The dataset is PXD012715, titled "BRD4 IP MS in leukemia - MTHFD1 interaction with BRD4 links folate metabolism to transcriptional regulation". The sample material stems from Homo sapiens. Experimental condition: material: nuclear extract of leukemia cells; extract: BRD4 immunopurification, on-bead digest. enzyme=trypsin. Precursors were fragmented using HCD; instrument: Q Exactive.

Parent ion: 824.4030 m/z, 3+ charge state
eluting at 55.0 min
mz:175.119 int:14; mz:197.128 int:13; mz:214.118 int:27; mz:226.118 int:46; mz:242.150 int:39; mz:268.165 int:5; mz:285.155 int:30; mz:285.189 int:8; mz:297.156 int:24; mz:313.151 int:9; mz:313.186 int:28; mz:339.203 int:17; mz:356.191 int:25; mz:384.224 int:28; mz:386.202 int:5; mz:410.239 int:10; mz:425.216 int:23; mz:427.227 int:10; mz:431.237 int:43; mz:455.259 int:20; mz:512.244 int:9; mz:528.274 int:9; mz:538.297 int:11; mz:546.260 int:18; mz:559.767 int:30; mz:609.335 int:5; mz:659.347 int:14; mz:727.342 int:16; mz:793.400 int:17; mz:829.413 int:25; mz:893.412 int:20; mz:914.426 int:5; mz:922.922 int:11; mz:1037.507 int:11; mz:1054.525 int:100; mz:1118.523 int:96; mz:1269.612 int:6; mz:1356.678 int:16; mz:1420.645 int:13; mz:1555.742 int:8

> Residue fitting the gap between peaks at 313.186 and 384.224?
The gap is 71.038, which matches alanine (A), residue mass 71.037.

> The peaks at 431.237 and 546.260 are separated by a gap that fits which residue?
The gap is 115.023, which matches aspartate (D), residue mass 115.027.

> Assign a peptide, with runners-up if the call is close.
AAVAAAATPQAQSSQPQSM[+15.9949]LDQQR (confident, 98%)

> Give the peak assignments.
y1 (175.119) | internal AAA (214.118) | internal PQ (226.118) | b3 (242.150) | internal AAAA (285.155) | a4 (285.189) | internal PQA (297.156) | internal SQP (313.151) | b4 (313.186) | b5 (384.224) | internal PQAQ (425.216) | y3 (431.237) | b6 (455.259) | internal PQAQS (512.244) | y4 (546.260) | y9++ (559.767) | b8-H2O (609.335) | y5 (659.347) | y7-CH4SO (829.413) | y7 (893.412) | y16++ (922.922) | y9-CH4SO (1054.525) | y9 (1118.523) | y11-CH4SO (1269.612) | y12 (1420.645) | y14-CH4SO (1555.742)

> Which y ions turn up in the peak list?
y1, y3, y4, y5, y7, y9, y12 and y16.